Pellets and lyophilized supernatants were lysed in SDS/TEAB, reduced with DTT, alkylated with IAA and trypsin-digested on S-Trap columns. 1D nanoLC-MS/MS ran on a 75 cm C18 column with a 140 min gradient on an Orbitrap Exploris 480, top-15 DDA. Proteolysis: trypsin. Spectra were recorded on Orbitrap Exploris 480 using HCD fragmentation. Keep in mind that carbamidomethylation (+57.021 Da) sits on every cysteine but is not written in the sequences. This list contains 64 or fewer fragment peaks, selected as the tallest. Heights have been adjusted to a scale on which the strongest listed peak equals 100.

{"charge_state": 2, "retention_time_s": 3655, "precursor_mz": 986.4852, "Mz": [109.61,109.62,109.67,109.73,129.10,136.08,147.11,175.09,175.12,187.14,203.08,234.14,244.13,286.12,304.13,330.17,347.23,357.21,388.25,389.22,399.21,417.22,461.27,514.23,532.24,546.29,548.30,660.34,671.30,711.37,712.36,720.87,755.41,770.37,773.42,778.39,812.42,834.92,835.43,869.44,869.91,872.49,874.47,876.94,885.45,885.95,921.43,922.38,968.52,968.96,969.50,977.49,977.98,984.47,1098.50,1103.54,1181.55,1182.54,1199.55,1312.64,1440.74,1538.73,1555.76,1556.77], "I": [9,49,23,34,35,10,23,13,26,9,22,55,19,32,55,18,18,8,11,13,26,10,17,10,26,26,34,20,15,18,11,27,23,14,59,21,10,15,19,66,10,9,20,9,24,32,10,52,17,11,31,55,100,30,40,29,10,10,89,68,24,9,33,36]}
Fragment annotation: y1 147.11, y2 234.14, y3 347.23, y4 461.27, y5 548.30, y6 711.37, y7 812.42, y8 869.44, y9 984.47, y10 1098.50, y11 1199.55, y12 1312.64, y13 1440.74, y13^2+ 720.87, y14 1555.76, y14^2+ 778.39, y15^2+ 834.92, y16^2+ 885.45, b2 203.08, b3 304.13, b5 532.24, b6 660.34, b7 773.42, b8 874.47, b10 1103.54, b16^2+ 869.91, y1-H2O 129.10, y11-H2O 1181.55, y13-NH3^2+ 712.36, y14-NH3 1538.73, y16-NH3^2+ 876.94, b3-H2O 286.12, b4-H2O 399.21, b5-H2O 514.23, b7-H2O 755.41, a2 175.09, precursor-H2O^2+ 977.49, precursor-NH3^2+ 977.98, int. DK 244.13, int. TID 330.17, int. IDK 357.21, Imm-Y 136.08, y15^2+ isotope 835.43, y16^2+ isotope 885.95, y14 isotope 1556.77
Putative peptide: MATIDKLTNDGTYSNLSK, probability 99%
Modifications: none
Chemical formula: C83H138N22O31S
Calculated monoisotopic mass: 1970.9619 Da
Mass error: -3.1 ppm
Bonds covered: 16 of 17
Observed mass: 1970.956 Da
Residues the ladder does not order: M1-A2